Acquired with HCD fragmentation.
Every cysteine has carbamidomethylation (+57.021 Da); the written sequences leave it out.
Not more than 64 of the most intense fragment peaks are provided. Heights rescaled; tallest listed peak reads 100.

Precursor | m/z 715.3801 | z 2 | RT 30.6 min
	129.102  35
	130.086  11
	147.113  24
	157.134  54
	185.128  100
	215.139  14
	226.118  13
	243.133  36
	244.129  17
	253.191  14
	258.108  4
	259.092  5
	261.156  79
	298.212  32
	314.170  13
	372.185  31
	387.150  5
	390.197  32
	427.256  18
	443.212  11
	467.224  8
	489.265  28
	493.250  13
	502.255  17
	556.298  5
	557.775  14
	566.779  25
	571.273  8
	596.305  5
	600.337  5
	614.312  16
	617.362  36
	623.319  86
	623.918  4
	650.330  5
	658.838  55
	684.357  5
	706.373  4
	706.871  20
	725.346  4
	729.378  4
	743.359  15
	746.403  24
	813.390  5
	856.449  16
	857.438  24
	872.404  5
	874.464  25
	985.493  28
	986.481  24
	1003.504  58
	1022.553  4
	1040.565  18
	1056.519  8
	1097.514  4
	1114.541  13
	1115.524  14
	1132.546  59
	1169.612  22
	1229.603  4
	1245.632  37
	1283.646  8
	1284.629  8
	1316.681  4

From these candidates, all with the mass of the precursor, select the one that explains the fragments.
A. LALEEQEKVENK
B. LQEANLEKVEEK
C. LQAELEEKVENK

Select A (LALEEQEKVENK).

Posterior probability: 99%
Matched peaks:
  129.10 y1-18
  130.09 y1-17
  147.11 y1
  157.13 a2
  185.13 b2
  215.14 internal LE-28
  243.13 internal LE
  244.13 y2-17
  258.11 internal EQ
  259.09 internal EE
  261.16 y2
  298.21 b3
  314.17 internal ALE
  372.19 y3-18
  387.15 internal EEQ
  390.20 y3
  427.26 b4
  443.21 internal ALEE
  489.27 y4
  493.25 y8-18(2+)
  502.26 y8(2+)
  556.30 b5
  557.78 y9-18(2+)
  566.78 y9(2+)
  600.34 y5-17
  614.31 y10-18(2+)
  617.36 y5
  623.32 y10(2+)
  650.33 y11-17(2+)
  658.84 y11(2+)
  684.36 b6
  706.37 precursor-18(2+)
  706.87 precursor-17(2+)
  729.38 y6-17
  746.40 y6
  856.45 y7-18
  857.44 y7-17
  874.46 y7
  985.49 y8-18
  986.48 y8-17
  1003.50 y8
  1022.55 b9-18
  1040.57 b9
  1114.54 y9-18
  1115.52 y9-17
  1132.55 y9
  1169.61 b10
  1245.63 y10
  1283.65 b11